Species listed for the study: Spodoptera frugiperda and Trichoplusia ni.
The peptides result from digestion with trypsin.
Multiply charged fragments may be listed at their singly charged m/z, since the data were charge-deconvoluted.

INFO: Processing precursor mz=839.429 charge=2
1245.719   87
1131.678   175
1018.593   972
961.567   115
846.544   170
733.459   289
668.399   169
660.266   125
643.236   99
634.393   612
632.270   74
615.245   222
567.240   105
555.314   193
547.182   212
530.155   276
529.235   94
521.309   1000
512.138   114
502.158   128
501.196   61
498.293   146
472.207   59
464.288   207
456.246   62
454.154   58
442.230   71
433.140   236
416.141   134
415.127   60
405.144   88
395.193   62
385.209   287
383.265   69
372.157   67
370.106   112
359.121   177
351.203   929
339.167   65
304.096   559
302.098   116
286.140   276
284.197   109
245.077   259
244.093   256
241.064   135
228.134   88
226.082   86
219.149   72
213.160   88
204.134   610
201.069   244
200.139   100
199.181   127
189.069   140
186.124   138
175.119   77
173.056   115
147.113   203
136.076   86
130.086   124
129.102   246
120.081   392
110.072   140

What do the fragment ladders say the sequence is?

With m/z 839.429 and charge 2+, the precursor has a neutral mass of 1676.843 Da.

Series: y; read from: C-terminus; start: water plus a proton (19.018):
y1 147.113: +128.095 = K
y2 204.134: +57.021 = G
y3 351.203: +147.069 = F
y4 464.288: +113.085 = L/I
y5 521.309: +57.021 = G
y6 634.393: +113.084 = L/I
y7 733.459: +99.066 = V
y8 846.544: +113.085 = L/I
y9 961.567: +115.023 = D
y10 1018.593: +57.026 = G
y11 1131.678: +113.085 = L/I
y12 1245.719: +114.041 = N
Difference between MH+ and the last y ion: 432.13 = an unassigned stretch

Reading the b ions from the N-terminus, with a proton (1.007) as the start:
b2 189.069: +188.062 = perhaps G + M, or S + T (order unknown)
b3 304.096: +115.027 = D
b4 433.140: +129.044 = E
b5 547.182: +114.042 = N
b6 660.266: +113.084 = L/I

Partial sequence: (188.062 Da)DENLGDLVLGLFGK. L is written for L/I.

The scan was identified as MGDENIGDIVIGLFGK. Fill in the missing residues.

- MG: calculated 188.062, observed 188.062
The peptide's calculated mass is 1676.844 Da.

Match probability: 99%
Assignments: 120.081 imm. F, 129.102 y1-H2O, 130.086 y1-NH3, 147.113 y1, 173.056 internal GD, 186.124 y2-H2O, 189.069 b2, 200.139 internal NI-CO, 204.134 y2, 213.160 internal IV, 226.082 internal EN-H2O, 228.134 internal NI, 244.093 internal EN, 245.077 internal DE, 284.197 internal IGL, 286.140 internal IGD, 302.098 internal GDE, 304.096 b3, 351.203 y3, 359.121 internal DEN, 383.265 internal IVIG, 385.209 internal GDIV, 405.144 a4, 415.127 b4-H2O, 416.141 internal GDEN, 433.140 b4, 464.288 y4, 472.207 internal DENI, 521.309 y5, 530.155 b5-NH3, 547.182 b5, 632.270 a6, 634.393 y6, 643.236 b6-NH3, 660.266 b6, 733.459 y7, 846.544 y8, 961.567 y9, 1018.593 y10, 1131.678 y11, 1245.719 y12